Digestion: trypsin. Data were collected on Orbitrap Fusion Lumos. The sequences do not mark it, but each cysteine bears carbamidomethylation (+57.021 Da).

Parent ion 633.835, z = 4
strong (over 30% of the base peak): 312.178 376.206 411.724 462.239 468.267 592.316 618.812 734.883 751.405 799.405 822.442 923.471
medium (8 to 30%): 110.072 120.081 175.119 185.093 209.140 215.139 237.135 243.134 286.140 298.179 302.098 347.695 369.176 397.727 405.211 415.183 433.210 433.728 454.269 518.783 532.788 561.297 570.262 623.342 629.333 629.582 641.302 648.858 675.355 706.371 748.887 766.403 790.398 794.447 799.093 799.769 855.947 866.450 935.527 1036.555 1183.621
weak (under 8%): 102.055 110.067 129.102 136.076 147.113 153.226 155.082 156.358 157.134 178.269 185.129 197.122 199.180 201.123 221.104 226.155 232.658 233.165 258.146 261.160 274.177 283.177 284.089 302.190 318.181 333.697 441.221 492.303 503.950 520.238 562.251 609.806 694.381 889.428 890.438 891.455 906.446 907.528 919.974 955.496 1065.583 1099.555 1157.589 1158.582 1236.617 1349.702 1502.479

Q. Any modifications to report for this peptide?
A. Nope.

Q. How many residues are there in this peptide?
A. The peptide is 23 residues long.

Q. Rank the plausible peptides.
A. HVRVMAGALEGDIFIGPKAEEHR (confident, 99%)

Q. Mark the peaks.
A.
| m/z | ion |
|---|---|
| 411.724 | b(8)^2+ |
| 734.883 | y(13)^2+ |
| 799.405 | y(14)^2+ |
| 822.442 | b(8) |
| 618.812 | b(12)^2+ |
| 923.471 | y(8) |
| 312.178 | y(2) |
| 468.267 | b(9)^2+ |
| 376.206 | b(7)^2+ |
| 592.316 | y(10)^2+ |
| 462.239 | y(8)^2+ |
| 751.405 | b(7) |
| 532.788 | b(10)^2+ |
| 866.450 | y(7) |
| 675.355 | b(13)^2+ |
| 648.858 | y(11)^2+ |
| 518.783 | y(9)^2+ |
| 1036.555 | y(9) |
| 110.072 | Imm-H |
| 175.119 | y(1) |
| 855.947 | y(15)^2+ |
| 641.302 | y(5) |
| 790.398 | y(14)-H2O^2+ |
| 433.728 | y(7)^2+ |
| 794.447 | a(8) |
| 120.081 | Imm-F |
| 935.527 | b(9) |
| 347.695 | b(6)^2+ |
| 1183.621 | y(10) |
| 799.093 | y(22)^3+ |
| 706.371 | y(12)^2+ |
| 748.887 | b(14)^2+ |
| 237.135 | b(2) |
| 415.183 | int(LEGD) |
| 286.140 | int(GDI) |
| 209.140 | a(2) |
| 629.333 | parent-H2O^4+ |
| 629.582 | parent-NH3^4+ |
| 243.134 | int(LE) |
| 302.098 | int(EGD) |
| 570.262 | y(4) |
| 623.342 | b(5) |
| 561.297 | b(11)^2+ |
| 433.210 | int(GDIF) |
| 215.139 | int(LE-CO) |
| 694.381 | b(6) |
| 609.806 | b(12)-H2O^2+ |
| 1236.617 | b(12) |
| 226.155 | int(PK) |
| 919.974 | y(17)^2+ |
| 441.221 | y(3) |
| 261.160 | int(IF) |
| 102.055 | Imm-E |
| 907.528 | a(9) |
| 233.165 | int(IF-CO) |
| 955.496 | y(18)^2+ |
| 197.122 | b(3)^2+ |
| 283.177 | int(GPK) |
| 906.446 | y(8)-NH3 |
| 185.129 | int(AL) |
| 157.134 | int(AL-CO) |
| 155.082 | int(GP) |
| 1349.702 | b(13) |
| 492.303 | b(4) |
| 284.089 | int(EGD-H2O) |
| 318.181 | int(FIG) |
| 110.067 | b(2)-H2O^2+ |